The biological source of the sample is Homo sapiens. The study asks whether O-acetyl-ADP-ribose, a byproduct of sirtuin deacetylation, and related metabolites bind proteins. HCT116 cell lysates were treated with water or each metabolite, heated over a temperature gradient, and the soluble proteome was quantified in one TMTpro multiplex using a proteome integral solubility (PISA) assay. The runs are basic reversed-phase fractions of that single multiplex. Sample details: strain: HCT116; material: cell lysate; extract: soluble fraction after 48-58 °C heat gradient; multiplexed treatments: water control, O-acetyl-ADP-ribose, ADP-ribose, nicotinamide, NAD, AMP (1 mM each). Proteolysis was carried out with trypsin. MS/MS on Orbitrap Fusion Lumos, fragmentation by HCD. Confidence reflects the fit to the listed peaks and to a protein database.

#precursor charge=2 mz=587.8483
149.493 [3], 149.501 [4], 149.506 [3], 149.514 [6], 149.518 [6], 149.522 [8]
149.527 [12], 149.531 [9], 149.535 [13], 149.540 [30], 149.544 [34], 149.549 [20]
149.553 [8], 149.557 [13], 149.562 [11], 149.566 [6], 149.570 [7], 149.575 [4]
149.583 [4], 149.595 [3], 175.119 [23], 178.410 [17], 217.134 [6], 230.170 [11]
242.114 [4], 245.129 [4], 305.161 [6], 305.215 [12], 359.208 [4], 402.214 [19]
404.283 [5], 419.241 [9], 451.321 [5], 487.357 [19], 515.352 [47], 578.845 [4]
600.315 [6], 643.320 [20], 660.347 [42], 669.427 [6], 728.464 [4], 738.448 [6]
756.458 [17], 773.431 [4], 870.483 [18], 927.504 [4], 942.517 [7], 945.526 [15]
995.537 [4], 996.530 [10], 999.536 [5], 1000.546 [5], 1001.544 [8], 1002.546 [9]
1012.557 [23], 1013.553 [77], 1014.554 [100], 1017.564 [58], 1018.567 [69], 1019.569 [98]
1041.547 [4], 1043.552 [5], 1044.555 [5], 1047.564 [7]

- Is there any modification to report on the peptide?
  Yes. The peptide carries the following: a TMTpro tag on the N-terminus.

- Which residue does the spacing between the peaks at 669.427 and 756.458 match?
  They sit 87.031 apart, and that matches serine (S) (residue mass 87.032).

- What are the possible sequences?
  {"[+304.2071]-PIPGSPFR": "high"}

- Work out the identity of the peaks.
  y(1)+ 175.12
internal-PGS 242.11
y(4)-NH3++ 245.13
y(2)-NH3+ 305.16
intact tag 305.22
y(3)-NH3+ 402.21
y(3)+ 419.24
a(2)+ 487.36
b(2)+ 515.35
precursor-H2O++ 578.85
y(6)-NH3+ 643.32
y(6)+ 660.35
b(4)+ 669.43
a(5)+ 728.46
b(5)-H2O+ 738.45
b(5)+ 756.46
y(7)+ 773.43

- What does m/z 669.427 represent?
  The peak at m/z 669.427 is b(4)+: the first 4 residues (PIPG), charge 1+.

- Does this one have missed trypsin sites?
  None were missed.

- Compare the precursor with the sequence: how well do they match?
  The calculated value is m/z 587.8488, and the resulting error is -0.9 ppm.